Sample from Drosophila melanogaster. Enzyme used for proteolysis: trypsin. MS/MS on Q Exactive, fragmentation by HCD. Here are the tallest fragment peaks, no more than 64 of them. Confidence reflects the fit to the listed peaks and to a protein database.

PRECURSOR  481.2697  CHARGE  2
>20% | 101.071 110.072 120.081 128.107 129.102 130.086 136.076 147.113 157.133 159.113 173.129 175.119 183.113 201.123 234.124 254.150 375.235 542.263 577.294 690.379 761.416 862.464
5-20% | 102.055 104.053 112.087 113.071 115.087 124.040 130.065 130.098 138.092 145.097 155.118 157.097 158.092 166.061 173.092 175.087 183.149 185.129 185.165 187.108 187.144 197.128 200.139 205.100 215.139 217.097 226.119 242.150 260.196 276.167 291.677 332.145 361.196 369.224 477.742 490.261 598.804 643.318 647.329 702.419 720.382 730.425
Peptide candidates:
  VTAISDSLR (prob. 0.99)
Modifications: none
Elemental formula: C40H72N12O15
Matched intensity: 40%
Species: Drosophila melanogaster
Order not fixed by the main ion series: S7-L8
Fragment matches:
y1	175.119
y3	375.235
y4	490.261
y5	577.294
y6	690.379
y7	761.416
y8	862.464
b2	201.123
y1-NH3	158.092
b2-H2O	183.113
b3-H2O	254.150
a2	173.129
immonium R-NH3	112.087